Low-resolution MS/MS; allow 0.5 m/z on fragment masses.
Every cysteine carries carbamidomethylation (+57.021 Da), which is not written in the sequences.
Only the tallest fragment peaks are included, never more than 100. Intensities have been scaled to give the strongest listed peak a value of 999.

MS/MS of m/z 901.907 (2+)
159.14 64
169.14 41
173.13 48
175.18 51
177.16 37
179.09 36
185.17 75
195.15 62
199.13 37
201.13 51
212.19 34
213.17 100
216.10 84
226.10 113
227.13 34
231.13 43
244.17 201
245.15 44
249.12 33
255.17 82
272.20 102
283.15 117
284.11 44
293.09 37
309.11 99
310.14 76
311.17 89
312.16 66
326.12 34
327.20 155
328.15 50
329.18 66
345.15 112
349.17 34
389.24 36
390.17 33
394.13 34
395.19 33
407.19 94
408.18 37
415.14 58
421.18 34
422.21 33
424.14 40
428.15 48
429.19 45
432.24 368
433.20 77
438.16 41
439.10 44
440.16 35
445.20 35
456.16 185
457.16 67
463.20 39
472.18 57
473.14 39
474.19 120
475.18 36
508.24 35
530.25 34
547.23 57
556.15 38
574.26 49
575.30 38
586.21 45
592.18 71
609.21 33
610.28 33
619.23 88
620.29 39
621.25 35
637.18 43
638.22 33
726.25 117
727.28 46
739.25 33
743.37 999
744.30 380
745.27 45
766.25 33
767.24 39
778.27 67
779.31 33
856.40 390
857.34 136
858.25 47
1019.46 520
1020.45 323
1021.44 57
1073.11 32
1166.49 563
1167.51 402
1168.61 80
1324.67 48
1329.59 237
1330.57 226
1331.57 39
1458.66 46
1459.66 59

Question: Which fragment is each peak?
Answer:
y1 +R 175.18
y2 +P 272.20
y3 +C 432.24
y4 +D 547.23
y6 +PV 743.37
y7 +L 856.40
y8 +Y 1019.46
y9 +F 1166.49
y10 +Y 1329.59
y11 +E 1458.66
b2 +ET 231.13
b3 +N 345.15
b4 +E 474.19
b5 +Y 637.18
y2-NH3 255.17
y3-NH3 415.14
y4-NH3 530.25
y6-NH3 726.25
b2-H2O 213.17
b3-H2O 327.20
b4-H2O 456.16
b5-H2O 619.23
b6-H2O 766.25
b6-NH3 767.24
a5 609.21
y3 isotope 433.20
b4 isotope 475.18
y6-NH3 isotope 727.28
y6 isotope 744.30
y7 isotope 857.34
y8 isotope 1020.45
y9 isotope 1167.51
y10 isotope 1330.57

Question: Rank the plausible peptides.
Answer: ETNEYFYLPVDCPR
Conf.: confident, 99%

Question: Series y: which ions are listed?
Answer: y1, y2, y3, y4, y6, y7, y8, y9, y10 and y11.